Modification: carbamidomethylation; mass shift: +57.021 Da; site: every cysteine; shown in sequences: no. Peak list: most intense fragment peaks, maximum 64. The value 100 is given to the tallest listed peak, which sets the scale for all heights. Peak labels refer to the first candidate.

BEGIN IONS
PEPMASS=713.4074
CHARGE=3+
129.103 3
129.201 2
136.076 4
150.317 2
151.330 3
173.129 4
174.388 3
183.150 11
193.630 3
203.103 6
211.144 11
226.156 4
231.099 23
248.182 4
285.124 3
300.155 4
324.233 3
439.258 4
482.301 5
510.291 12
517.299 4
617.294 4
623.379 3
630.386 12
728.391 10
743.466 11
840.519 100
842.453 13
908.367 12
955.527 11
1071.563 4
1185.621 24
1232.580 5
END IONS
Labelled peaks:
y5	517.299
y6	630.386
y7	743.466
y8	840.519
b2	231.099
b9	1071.563
b10	1185.621
y1-H2O	129.103
a2	203.103
internal LP-CO	183.150
internal LP	211.144
internal PK	226.156
internal IDA	300.155
internal PLID	439.258
internal PLIDA	510.291
internal PIYEN	617.294
internal PLIDAI	623.379
immonium Y	136.076
Hits: {"TELPKPIYENIPLIDAIAK": 0.90}
Modified residues: none | Formula: C100H164N22O29 | Mass error: -1.4 ppm | Cleavages seen: 7 of 18 | Organism: Trichoplusia ni | Measured neutral mass: 2137.200 Da

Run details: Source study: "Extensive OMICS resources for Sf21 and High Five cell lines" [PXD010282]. The study covers Spodoptera frugiperda and Trichoplusia ni. Digestion of the proteins employed trypsin. The peak lists were processed by MaxQuant, which moves fragments of known charge to their 1+ m/z.